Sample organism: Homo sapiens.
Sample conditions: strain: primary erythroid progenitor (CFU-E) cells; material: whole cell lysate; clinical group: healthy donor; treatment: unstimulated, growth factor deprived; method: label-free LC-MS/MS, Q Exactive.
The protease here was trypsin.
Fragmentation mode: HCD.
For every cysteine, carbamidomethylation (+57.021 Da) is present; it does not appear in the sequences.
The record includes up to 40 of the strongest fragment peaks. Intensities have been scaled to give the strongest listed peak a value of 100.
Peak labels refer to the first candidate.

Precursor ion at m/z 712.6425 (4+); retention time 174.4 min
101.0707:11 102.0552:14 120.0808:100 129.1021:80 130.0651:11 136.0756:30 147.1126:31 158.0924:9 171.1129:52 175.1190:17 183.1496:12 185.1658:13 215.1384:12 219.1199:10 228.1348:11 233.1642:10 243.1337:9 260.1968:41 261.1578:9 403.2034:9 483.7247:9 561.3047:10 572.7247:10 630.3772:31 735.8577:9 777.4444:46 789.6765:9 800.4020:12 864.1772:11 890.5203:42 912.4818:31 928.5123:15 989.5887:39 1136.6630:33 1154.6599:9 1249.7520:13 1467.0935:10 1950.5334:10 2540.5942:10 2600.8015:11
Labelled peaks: immonium Q at 101.0707; immonium E at 102.0552; immonium F at 120.0808; y1-H2O at 129.1021; y1 at 147.1126; b2 at 171.1129; EI-CO internal at 215.1384; b3 at 228.1348; LF-CO internal at 233.1642; EI internal at 243.1337; y2 at 260.1968; LF internal at 261.1578; y6 at 630.3772; b14(2+) at 735.8577; y7 at 777.4444; y8 at 890.5203; y9 at 989.5887; y10 at 1136.6630; y11 at 1249.7520
Proposed peptide: LGGSQEDQIKN[Deamidated]AIDKLFVLFGAEILK
Probability correct: 40%
Other possibilities: LGGSQEDQ[Deamidated]IKNAIDKLFVLFGAEILK, 25%; LGGSQ[Deamidated]EDQIKNAIDKLFVLFGAEILK, 25%
From protein: Transaldolase (TALDO1, P37837)
Position in protein: 72-97
Taxon: Homo sapiens
Observed mass: 2846.541 Da